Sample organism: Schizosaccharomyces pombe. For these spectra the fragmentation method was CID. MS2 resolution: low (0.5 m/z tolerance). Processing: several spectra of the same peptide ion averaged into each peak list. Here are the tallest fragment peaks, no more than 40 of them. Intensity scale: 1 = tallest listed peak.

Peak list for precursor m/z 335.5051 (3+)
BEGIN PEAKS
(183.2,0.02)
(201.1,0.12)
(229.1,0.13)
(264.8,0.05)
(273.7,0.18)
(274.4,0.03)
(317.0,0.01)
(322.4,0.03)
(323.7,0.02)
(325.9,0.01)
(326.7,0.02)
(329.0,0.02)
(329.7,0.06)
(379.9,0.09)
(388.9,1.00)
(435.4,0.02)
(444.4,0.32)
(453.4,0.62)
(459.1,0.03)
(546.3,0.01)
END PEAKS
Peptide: VEDDGSVKR
Estimated confidence: 0.90
PTMs: none
Elemental formula: C40H69N13O17
Theoretical neutral mass: 1003.4934 Da
Cleavages seen: 3 of 8
Assignments: {"546.3": "y5", "273.7": "y5 2+", "388.9": "y7 2+", "453.4": "y8 2+", "229.1": "b2", "459.1": "b4", "264.8": "y5-H2O 2+", "322.4": "y6-H2O 2+", "379.9": "y7-H2O 2+", "444.4": "y8-H2O 2+", "201.1": "a2", "329.7": "precursor-H2O 3+"}